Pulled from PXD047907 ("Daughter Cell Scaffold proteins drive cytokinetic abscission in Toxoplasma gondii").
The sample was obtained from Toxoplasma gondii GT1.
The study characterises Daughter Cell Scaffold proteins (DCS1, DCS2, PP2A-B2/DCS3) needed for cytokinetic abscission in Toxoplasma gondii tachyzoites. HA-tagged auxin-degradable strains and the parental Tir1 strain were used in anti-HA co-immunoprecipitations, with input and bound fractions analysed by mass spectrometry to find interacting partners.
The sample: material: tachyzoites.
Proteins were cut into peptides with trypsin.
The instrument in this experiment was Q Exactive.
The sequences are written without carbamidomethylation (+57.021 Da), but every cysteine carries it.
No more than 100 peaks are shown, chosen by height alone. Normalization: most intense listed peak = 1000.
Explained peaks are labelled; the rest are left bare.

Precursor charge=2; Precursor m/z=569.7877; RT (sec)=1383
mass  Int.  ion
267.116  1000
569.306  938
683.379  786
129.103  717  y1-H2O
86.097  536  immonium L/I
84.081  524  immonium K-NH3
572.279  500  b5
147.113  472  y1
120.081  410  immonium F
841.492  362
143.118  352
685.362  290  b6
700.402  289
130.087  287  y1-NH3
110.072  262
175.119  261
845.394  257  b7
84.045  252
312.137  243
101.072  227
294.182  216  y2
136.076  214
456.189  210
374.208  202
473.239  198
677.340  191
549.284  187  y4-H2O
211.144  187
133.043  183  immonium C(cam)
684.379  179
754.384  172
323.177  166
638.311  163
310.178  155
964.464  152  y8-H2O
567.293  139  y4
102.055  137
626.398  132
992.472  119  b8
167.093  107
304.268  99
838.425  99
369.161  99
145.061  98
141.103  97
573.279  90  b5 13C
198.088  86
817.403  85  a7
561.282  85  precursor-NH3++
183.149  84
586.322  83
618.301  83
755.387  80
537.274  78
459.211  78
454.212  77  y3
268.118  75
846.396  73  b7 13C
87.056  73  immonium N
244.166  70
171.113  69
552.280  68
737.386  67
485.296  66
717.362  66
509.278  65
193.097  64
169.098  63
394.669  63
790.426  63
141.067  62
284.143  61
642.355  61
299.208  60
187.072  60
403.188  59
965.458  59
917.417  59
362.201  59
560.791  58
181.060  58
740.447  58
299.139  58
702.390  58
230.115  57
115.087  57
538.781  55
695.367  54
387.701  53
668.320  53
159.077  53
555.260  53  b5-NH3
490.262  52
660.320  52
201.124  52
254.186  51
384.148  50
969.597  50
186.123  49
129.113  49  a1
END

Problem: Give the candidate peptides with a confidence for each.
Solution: RSNVDLCFK
Confidence: confident, 99%